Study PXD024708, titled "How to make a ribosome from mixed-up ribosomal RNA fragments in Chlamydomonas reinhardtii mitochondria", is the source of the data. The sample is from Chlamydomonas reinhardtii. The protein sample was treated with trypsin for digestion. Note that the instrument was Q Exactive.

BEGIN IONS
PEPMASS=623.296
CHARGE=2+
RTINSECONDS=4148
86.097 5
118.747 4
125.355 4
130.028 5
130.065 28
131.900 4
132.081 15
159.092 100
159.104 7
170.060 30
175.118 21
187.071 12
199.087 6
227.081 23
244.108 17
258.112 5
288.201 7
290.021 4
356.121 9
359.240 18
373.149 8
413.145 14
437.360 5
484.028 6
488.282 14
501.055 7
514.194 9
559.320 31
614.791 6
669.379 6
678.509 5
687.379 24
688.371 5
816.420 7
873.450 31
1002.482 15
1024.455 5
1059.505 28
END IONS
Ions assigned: y1 +R 175.12; y2 +L 288.20; y3 +A 359.24; y4 +E 488.28; y5 +A 559.32; y6 +Q 687.38; y7 +E 816.42; y8 +G 873.45; y9 +E 1002.48; y10 +G 1059.51; b2 +WG 244.11; b3 +E 373.15; precursor-NH3++ 614.79; internal GE 187.07; imm(L/I) 86.10; imm(W) 159.09
Candidate: WGEGEQAEALR [near certain, 99%]
Measured neutral mass: 1244.577 Da; Residues whose order the peaks leave open: none